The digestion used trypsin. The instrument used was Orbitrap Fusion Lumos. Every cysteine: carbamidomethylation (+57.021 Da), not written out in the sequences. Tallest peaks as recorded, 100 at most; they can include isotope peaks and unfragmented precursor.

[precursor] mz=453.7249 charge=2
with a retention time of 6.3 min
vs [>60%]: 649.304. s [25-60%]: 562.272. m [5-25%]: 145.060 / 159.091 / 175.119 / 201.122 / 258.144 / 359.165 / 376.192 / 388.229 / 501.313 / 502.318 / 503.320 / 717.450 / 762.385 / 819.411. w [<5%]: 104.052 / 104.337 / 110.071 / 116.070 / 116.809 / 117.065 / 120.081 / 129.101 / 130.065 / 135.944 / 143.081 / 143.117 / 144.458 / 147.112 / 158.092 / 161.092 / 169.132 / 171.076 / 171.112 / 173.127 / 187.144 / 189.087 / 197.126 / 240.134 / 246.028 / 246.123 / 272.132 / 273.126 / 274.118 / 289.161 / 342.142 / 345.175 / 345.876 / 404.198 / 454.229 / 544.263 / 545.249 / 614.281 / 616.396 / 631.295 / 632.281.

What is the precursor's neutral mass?
From (m/z − 1.00728) × 2 we get 905.435 Da.

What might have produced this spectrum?
SGLSWSNR
Estimated probability: 0.99
Competing matches: -

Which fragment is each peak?
ion	m/z
y5	649.304
y4	562.272
y3	376.192
y1	175.119
b3	258.144
y6	762.385
internal-LS	201.122
b2	145.060
y3-NH3	359.165
y7	819.411
imm W	159.091
internal-SW-CO	246.123
y5-H2O	631.295
internal-SW	274.118
internal-LS-CO	173.127
a2	117.065
y4-NH3²⁺	273.126
y2-NH3	272.132
b3-H2O	240.134
b4	345.175
y5-NH3	632.281
y2	289.161
internal-GL-CO	143.117
y4-H2O	544.263
y4-NH3	545.249
y1-NH3	158.092
internal-GL	171.112

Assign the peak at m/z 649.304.
Peak m/z 649.304 -> y5: the last 5 residues (SWSNR), charge 1+.

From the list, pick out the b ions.
b2, b3 and b4.

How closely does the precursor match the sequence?
The calculated m/z comes out at 453.7250, for an error of -0.3 ppm.

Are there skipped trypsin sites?
There are none.